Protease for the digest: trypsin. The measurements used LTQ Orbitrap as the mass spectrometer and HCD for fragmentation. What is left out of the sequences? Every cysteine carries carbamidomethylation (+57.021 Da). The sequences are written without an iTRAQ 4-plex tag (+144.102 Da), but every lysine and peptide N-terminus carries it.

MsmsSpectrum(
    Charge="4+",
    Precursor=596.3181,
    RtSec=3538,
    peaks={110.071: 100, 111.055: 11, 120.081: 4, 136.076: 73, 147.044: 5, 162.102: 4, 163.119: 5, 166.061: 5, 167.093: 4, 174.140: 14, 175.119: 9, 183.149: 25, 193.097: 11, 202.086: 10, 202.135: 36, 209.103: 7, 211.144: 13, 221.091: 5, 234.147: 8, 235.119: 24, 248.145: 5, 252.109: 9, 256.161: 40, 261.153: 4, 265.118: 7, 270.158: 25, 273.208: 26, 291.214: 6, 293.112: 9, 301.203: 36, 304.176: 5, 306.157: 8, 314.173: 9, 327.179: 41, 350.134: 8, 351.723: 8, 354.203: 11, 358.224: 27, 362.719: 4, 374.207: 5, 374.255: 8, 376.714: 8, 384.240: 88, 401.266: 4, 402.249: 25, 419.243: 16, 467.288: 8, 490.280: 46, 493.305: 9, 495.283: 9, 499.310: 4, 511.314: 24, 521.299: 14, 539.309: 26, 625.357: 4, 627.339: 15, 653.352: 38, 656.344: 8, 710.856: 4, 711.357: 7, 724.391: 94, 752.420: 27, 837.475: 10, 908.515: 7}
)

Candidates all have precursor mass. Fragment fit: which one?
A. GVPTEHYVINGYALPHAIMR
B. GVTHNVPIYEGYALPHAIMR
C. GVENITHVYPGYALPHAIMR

B fits best.

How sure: secure
Annotated peaks: {"110.071": "Imm-H", "136.076": "Imm-Y", "175.119": "y(1)", "183.149": "internal-PI-CO", "193.097": "internal-GY-CO", "202.135": "b(1)", "209.103": "internal-HA", "211.144": "internal-PI", "221.091": "internal-GY", "235.119": "internal-PH", "252.109": "internal-HN", "261.153": "b(4)-H2O++", "265.118": "internal-YE-CO", "270.158": "b(4)++", "273.208": "a(2)", "293.112": "internal-YE", "301.203": "b(2)", "306.157": "y(2)", "314.173": "y(5)++", "327.179": "b(5)++", "350.134": "internal-YEG", "374.207": "internal-PIY", "374.255": "a(3)", "376.714": "b(6)++", "384.240": "b(3)-H2O", "402.249": "b(3)", "419.243": "y(3)", "490.280": "y(4)", "511.314": "a(4)", "521.299": "b(4)-H2O", "539.309": "b(4)", "625.357": "a(5)", "627.339": "y(5)", "653.352": "b(5)", "656.344": "b(11)++", "710.856": "y(12)++", "724.391": "y(6)", "752.420": "b(6)", "837.475": "y(7)", "908.515": "y(8)"}